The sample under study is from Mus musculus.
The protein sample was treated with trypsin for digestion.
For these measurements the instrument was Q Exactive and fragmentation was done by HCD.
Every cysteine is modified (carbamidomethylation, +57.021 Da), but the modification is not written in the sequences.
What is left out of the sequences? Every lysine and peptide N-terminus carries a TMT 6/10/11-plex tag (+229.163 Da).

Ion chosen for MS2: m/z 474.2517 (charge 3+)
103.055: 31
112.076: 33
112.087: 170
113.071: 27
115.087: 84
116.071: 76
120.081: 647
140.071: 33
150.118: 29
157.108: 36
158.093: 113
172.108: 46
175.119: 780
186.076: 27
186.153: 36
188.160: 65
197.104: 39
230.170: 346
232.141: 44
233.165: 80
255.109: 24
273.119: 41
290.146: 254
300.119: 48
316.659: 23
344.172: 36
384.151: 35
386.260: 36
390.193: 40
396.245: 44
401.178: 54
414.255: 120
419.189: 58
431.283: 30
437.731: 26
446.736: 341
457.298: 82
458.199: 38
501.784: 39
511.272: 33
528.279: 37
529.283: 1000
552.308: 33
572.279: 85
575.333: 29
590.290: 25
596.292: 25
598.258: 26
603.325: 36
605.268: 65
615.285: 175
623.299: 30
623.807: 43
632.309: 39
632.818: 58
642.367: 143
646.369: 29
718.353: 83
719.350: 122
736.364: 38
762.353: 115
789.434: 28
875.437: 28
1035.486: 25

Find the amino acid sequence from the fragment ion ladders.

The precursor has m/z 474.2517 and charge 3+, which gives a neutral mass of 1419.733 Da.

The y ions, taken from the C-terminus, build up from water plus a proton (19.018):
y1 175.119: +156.101 = R
y2 290.146: +115.027 = D
y3 419.189: +129.043 = E
y5 632.309: +213.120 = a gap consistent with G + R, or N + V
From the last y ion up to MH+: 788.43 = unidentified residues

With a proton (1.007) as the starting point, the b ladder from the N-terminus reads:
b2 414.255: +413.248 = a gap consistent with P + S, after taking off the terminal +229.16
b3 529.283: +115.028 = D
b4 642.367: +113.084 = L/I
b5 789.434: +147.067 = F

Putting the steps together: <gap 413.248>DLF<gap 213.120>EDR. This is not a full sequence. Any L could be I.

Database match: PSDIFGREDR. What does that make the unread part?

[+229.1629]-PS weighs 413.248, for the gap of 413.248.
GR weighs 213.123, for the gap of 213.120.
The peptide's calculated mass is 1419.731 Da.

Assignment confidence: confident
Annotated peaks:
112.09 → R-NH3 immonium
120.08 → F immonium
157.11 → y1-H2O+
158.09 → y1-NH3+
175.12 → y1+
230.17 → intact tag
273.12 → y2-NH3+
290.15 → y2+
316.66 → y5++
386.26 → a2+
390.19 → y6++
396.25 → b2-H2O+
401.18 → y3-H2O+
414.26 → b2+
419.19 → y3+
437.73 → y7-H2O++
446.74 → y7++
458.20 → GRED internal
501.78 → b7++
511.27 → b3-H2O+
529.28 → b3+
615.29 → y5-NH3+
632.31 → y5+
642.37 → b4+
762.35 → y6-NH3+
789.43 → b5+
875.44 → y7-NH3+